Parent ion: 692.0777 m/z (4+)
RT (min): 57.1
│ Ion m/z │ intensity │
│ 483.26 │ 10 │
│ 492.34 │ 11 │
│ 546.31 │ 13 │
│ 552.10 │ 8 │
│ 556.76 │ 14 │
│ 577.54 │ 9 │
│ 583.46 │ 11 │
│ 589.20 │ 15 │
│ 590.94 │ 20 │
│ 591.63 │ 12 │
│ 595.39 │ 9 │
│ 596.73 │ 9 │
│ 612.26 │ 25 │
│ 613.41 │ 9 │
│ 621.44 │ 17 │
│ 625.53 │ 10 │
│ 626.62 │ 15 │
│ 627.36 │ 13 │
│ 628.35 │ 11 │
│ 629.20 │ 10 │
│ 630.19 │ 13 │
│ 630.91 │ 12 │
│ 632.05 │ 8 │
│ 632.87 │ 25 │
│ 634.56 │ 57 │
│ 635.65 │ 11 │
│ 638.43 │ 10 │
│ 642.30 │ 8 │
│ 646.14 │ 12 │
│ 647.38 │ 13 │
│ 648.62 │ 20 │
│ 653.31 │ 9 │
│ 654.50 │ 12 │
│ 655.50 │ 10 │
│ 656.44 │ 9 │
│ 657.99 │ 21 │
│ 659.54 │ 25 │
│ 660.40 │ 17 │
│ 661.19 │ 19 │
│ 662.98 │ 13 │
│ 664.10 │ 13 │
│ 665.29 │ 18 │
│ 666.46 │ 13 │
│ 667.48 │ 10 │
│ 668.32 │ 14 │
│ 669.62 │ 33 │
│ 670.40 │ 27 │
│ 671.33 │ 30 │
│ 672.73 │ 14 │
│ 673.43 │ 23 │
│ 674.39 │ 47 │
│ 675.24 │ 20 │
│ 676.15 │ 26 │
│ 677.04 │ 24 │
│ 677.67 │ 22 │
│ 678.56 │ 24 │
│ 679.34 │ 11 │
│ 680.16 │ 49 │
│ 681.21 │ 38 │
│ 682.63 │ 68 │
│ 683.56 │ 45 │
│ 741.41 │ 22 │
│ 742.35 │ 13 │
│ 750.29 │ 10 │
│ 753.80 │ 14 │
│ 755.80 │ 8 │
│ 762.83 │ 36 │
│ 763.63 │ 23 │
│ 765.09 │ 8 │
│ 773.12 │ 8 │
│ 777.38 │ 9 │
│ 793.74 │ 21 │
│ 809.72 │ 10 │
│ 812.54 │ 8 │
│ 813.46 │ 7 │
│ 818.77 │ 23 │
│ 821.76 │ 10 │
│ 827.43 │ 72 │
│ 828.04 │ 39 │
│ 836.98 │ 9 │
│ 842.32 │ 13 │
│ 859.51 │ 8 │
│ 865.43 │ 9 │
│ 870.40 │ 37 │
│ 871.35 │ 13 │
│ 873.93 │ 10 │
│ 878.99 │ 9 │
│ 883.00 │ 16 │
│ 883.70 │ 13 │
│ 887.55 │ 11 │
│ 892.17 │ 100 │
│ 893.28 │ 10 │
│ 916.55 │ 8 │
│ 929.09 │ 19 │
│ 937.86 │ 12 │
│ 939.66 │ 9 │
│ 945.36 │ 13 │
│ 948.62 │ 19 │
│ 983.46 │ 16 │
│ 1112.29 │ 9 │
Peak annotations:
| m/z | ion |
|---|---|
| 483.26 | b4 |
| 552.10 | y14^3 |
| 612.26 | b5 |
| 613.41 | b5 13C |
| 634.56 | y11^2 |
| 741.41 | b6 |
| 742.35 | b6 13C |
| 755.80 | y19-H2O^3 |
| 762.83 | y13^2 |
| 827.43 | y14^2 |
| 870.40 | b7 |
| 871.35 | b7 13C |
| 892.17 | y15^2 |
| 948.62 | y16^2 |
| 983.46 | b8 |
Peptide: IQQLEEELEEEQSNSEM[+15.9949]LTDKAR 0.90
PTMs: oxidation on M17
Theoretical neutral mass: 2764.2709 Da
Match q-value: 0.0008
Measured neutral mass: 2764.282 Da

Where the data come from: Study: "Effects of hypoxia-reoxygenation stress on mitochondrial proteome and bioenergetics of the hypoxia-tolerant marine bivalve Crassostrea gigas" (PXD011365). Taxon: Magallana gigas. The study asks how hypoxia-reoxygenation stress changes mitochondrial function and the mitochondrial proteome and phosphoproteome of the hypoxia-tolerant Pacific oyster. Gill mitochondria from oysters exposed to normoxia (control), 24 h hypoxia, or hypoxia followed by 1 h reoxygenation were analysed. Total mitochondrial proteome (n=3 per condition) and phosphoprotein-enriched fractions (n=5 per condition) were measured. Recorded for this sample: material: gill mitochondria. Protease for the digest: trypsin. Fragmented by CID. Low-resolution MS/MS; allow 0.5 m/z on fragment masses.